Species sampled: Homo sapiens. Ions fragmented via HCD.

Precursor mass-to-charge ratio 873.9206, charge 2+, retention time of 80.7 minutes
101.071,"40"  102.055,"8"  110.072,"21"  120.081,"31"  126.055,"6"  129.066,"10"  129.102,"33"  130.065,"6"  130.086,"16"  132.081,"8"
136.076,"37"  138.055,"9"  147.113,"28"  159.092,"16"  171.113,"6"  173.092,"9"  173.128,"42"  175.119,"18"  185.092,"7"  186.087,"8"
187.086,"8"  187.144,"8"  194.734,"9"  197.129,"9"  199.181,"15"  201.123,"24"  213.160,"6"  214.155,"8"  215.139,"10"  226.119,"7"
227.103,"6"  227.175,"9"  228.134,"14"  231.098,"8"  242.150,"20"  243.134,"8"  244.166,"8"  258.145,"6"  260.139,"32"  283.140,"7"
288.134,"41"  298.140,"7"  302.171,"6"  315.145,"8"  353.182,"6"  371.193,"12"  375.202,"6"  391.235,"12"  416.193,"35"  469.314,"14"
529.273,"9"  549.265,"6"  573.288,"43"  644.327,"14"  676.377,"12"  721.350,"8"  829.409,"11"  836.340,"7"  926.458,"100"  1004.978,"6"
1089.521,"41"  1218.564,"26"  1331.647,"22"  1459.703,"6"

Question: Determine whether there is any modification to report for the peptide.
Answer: No, nothing to report.

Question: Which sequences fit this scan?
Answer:
  TWQLEYPGQAPEAEK - 99%

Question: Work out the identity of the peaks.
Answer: 147.113 -> y1, 573.288 -> y5, 644.327 -> y6, 829.409 -> y8, 926.458 -> y9, 1089.521 -> y10, 1218.564 -> y11, 1331.647 -> y12, 1459.703 -> y13, 288.134 -> b2, 416.193 -> b3, 529.273 -> b4, 129.102 -> y1-H2O, 130.086 -> y1-NH3, 258.145 -> y2-H2O, 721.350 -> y13-H2O++, 260.139 -> a2, 186.087 -> internal GQ, 214.155 -> internal QL-CO, 215.139 -> internal LE-CO, 227.103 -> internal PE, 242.150 -> internal QL, 243.134 -> internal LE, 283.140 -> internal PGQ, 298.140 -> internal APE, 315.145 -> internal WQ, 353.182 -> internal QLE-H2O, 371.193 -> internal QLE, 101.071 -> Q immonium, 102.055 -> E immonium, 136.076 -> Y immonium, 159.092 -> W immonium

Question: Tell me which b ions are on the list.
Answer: b2, b3 and b4.